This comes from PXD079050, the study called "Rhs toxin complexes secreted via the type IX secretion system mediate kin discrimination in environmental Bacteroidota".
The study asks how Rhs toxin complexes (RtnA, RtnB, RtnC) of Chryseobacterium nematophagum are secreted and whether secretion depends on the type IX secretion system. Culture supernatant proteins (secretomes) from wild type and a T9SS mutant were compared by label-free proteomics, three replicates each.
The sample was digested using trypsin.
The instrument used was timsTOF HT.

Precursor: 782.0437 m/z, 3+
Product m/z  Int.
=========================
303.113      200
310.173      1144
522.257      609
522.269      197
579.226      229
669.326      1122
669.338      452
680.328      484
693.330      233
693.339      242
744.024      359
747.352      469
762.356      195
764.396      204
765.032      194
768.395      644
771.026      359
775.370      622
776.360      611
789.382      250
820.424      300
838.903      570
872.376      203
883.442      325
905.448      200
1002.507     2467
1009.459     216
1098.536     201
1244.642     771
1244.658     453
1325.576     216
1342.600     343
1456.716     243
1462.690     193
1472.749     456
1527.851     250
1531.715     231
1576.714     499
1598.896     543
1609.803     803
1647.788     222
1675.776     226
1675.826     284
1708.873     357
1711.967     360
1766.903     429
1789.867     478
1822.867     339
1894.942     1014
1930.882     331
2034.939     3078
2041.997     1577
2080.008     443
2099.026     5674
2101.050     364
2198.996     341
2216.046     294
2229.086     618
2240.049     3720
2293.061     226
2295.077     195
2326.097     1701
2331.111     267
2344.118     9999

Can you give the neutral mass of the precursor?
2343.109 Da. Working: subtract the proton mass 1.00728 from the m/z, then multiply by 3.

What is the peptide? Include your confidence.
NMGFEGVHLDIEPHVFPDYK
Estimated confidence: 99%
Other possibilities: none found

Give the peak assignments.
- 2344.118: p+
- 2099.026: y(18)+
- 2034.939: b(18)+
- 1002.507: y(8)+
- 2041.997: y(17)+
- 310.173: y(2)+
- 669.326: y(5)+
- 1894.942: y(16)+
- 1609.803: y(13)+
- 1244.642: y(10)+
- 768.395: y(6)+
- 776.360: p-NH3+++
- 522.257: y(4)+
- 1576.714: b(14)+
- 680.328: y(11)++
- 1472.749: y(12)+
- 744.024: y(19)+++
- 1708.873: y(14)+
- 1342.600: b(12)+
- 1822.867: b(16)+
- 883.442: y(15)++
- 693.339: int(PHVFPD)
- 579.226: b(5)+
- 1675.776: b(15)+
- 1647.788: a(15)+
- 1009.459: b(18)-NH3++
- 1325.576: b(12)-NH3+
- 872.376: b(8)+
- 303.113: b(3)+
- 905.448: y(7)+